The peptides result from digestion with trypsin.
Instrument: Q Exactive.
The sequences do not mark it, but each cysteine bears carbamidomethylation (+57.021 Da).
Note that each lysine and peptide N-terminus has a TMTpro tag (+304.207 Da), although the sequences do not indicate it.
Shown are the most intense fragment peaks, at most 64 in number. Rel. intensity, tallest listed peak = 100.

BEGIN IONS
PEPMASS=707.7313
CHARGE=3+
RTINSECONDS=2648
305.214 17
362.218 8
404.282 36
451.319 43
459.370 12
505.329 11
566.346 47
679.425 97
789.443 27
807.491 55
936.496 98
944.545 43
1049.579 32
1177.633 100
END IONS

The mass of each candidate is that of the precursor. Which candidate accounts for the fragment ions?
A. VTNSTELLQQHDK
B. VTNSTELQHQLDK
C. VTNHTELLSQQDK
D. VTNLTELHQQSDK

The answer is B. Ion types: b and y; matched: 6 for A, 10 for B, 4 for C and 4 for D.

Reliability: 99%
Fragment assignments: 305.214 [cleaved tag], 404.282 [b1], 451.319 [y1], 505.329 [b2], 566.346 [y2], 679.425 [y3], 789.443 [b5-H2O], 807.491 [y4], 936.496 [b6], 944.545 [y5], 1049.579 [b7], 1177.633 [b8]